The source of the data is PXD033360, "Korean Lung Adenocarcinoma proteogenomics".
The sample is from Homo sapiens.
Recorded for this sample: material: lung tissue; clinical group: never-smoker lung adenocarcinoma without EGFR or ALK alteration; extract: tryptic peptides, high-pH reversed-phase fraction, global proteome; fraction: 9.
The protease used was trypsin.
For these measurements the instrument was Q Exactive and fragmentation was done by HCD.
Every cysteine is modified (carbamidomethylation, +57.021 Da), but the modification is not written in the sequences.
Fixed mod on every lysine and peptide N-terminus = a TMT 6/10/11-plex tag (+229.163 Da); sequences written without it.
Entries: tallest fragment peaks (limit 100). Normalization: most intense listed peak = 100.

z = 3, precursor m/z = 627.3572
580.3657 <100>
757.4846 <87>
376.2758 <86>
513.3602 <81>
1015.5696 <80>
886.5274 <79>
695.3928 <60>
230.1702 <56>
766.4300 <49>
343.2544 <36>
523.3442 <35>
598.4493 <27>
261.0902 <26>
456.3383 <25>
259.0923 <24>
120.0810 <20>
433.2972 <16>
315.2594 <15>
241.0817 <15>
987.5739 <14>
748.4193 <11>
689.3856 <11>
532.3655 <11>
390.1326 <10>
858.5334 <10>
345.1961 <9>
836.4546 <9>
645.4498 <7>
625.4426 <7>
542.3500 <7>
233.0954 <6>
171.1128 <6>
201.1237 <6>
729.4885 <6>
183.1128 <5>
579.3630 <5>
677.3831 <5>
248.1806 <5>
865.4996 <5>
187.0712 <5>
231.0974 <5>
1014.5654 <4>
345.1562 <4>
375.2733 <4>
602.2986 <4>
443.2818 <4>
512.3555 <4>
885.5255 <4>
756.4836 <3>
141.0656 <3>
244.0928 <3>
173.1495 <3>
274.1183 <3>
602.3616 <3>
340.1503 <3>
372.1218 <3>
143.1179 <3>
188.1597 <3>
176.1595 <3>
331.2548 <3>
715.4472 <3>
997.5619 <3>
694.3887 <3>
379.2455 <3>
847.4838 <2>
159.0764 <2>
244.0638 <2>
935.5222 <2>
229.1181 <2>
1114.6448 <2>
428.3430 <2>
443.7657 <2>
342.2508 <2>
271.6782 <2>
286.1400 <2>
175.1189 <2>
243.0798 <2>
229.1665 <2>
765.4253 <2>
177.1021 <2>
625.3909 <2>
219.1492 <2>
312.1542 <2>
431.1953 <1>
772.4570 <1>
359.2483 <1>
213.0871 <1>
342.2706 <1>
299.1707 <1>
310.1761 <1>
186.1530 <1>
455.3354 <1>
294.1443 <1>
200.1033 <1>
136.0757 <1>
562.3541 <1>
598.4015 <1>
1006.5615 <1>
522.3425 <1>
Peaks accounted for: 376.2758 (y1 +K); 523.3442 (y2 +F); 580.3657 (y3 +G); 695.3928 (y4 +D); 766.4300 (y5 +A); 865.4996 (y6 +V); 343.2544 (b1 +I); 456.3383 (b2 +I); 513.3602 (b3 +G); 757.4846 (b5 +IM); 886.5274 (b6 +E); 1015.5696 (b7 +E); 1114.6448 (b8 +V); 359.2483 (y1-NH3); 562.3541 (y3-H2O); 677.3831 (y4-H2O); 748.4193 (y5-H2O); 847.4838 (y6-H2O); 997.5619 (b7-H2O); 315.2594 (a1); 428.3430 (a2); 729.4885 (a5); 858.5334 (a6); 987.5739 (a7); 143.1179 (internal IG-CO); 159.0764 (internal AD-CO); 171.1128 (internal IG); 187.0712 (internal AD); 201.1237 (internal EV-CO); 229.1181 (internal EV); 231.0974 (internal EE-CO); 233.0954 (internal ME-CO); 241.0817 (internal EE-H2O); 243.0798 (internal ME-H2O); 244.0928 (internal ADG); 259.0923 (internal EE); 261.0902 (internal ME); 286.1400 (internal VAD); 372.1218 (internal MEE-H2O); 390.1326 (internal MEE); 431.1953 (internal GIME); 120.0810 (imm. F); 230.1702 (whole tag)
Best candidate: IIGIMEEVADGFK
Estimated probability: 99%
Monoisotopic mass: 1879.0531 Da
Matched intensity: 82%
Bond coverage: 11 of 12
Organism: Homo sapiens